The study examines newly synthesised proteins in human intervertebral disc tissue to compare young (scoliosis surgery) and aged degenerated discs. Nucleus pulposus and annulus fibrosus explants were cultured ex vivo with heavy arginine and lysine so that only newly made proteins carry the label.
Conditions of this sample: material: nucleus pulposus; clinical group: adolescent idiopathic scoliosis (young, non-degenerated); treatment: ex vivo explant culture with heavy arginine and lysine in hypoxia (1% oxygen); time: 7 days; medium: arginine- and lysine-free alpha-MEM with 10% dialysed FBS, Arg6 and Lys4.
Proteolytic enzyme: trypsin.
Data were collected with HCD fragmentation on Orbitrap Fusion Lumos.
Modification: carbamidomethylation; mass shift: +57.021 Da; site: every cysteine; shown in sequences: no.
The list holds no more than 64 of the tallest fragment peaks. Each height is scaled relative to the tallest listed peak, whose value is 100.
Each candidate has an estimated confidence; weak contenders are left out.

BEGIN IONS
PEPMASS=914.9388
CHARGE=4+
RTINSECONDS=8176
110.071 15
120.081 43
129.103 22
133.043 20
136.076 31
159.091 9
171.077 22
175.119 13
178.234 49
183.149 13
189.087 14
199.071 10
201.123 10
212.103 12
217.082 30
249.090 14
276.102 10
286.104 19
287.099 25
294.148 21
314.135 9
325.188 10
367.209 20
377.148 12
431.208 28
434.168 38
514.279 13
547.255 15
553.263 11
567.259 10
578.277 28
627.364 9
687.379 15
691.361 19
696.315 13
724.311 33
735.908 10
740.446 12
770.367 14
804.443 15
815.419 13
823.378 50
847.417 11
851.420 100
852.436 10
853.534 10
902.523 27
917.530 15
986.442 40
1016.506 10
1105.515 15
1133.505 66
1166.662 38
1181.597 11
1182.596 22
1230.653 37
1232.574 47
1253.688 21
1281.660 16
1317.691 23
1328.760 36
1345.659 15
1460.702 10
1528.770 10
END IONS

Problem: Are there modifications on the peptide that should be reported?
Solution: Yes, this peptide carries oxidation on M19 and oxidation on M30.

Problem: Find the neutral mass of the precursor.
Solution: It is 3655.726 Da, since (m/z − 1.00728) × 4 gives that value.

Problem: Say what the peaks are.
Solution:
294.15,y2
431.21,y3
578.28,y4
691.36,y5
804.44,y6
917.53,y7
1230.65,y10
1317.69,y11
847.42,y14(2+)
217.08,b2
724.31,b6
823.38,b7
986.44,b8
1133.51,b9
567.26,b9(2+)
1232.57,b10
1345.66,b11
1460.70,b12
129.10,y1-H2O
367.21,y3-CH4SO
514.28,y4-CH4SO
627.36,y5-CH4SO
740.45,y6-CH4SO
853.53,y7-CH4SO
1166.66,y10-CH4SO
1253.69,y11-CH4SO
815.42,y14-CH4SO(2+)
199.07,b2-H2O
189.09,a2
696.32,a6
1105.52,a9
201.12,int. VT
249.09,int. TM[+15.9949]
276.10,int. M[+15.9949]Q
314.14,int. PTD
377.15,int. TM[+15.9949]Q
110.07,immonium H
120.08,immonium F
133.04,immonium C(cam)
136.08,immonium Y

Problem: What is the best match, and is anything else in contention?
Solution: TDCPIHVYFVLDTSESVTM[+15.9949]QSPTDILLFHM[+15.9949]K (very strong, 98%)

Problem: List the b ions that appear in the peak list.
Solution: b2, b6, b7, b8, b9, b10, b11 and b12.